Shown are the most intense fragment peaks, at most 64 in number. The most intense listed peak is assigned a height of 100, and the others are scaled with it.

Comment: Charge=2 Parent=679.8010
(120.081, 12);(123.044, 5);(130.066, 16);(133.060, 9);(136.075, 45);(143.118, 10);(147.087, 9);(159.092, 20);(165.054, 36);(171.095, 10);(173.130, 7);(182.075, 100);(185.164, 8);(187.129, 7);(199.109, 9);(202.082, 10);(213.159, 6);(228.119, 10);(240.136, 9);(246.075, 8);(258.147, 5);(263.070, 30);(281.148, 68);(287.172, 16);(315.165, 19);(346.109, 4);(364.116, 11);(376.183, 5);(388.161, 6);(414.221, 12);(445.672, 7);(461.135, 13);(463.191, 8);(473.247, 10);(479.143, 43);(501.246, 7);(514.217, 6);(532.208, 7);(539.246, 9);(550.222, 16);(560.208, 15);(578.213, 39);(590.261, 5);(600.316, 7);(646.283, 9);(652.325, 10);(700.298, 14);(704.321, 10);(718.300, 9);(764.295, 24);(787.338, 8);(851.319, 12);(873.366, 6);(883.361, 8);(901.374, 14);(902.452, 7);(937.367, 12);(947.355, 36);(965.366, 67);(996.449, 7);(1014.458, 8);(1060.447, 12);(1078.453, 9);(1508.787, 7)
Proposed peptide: DM(+15.99)TDVWSGGIVY, 0.99
Mods: oxidation on M2
Calculated monoisotopic mass: 1357.5860 Da
Precursor error: +1.1 ppm
Intensity explained: 55%
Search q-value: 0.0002
Peptide ends: one end was not made by the enzyme
Order not shown by the fragments: D1-M2, V11-Y12
Interpreted peaks: 281.148: y(2) +VY | 263.070: b(2) +DM(+15.99) | 364.116: b(3) +T | 479.143: b(4) +D | 578.213: b(5) +V | 764.295: b(6) +W | 851.319: b(7) +S | 965.366: b(9) +GG | 1078.453: b(10) +I | 346.109: b(3)-H2O | 461.135: b(4)-H2O | 514.217: b(5)-CH4SO | 560.208: b(5)-H2O | 700.298: b(6)-CH4SO | 901.374: b(9)-CH4SO | 947.355: b(9)-H2O | 1014.458: b(10)-CH4SO | 1060.447: b(10)-H2O | 937.367: a(9) | 185.164: internal IV-CO | 202.082: internal SGG | 213.159: internal IV | 315.165: internal SGGI | 388.161: internal WSGG | 136.075: Imm-Y | 159.092: Imm-W

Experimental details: Proteolysis: trypsin.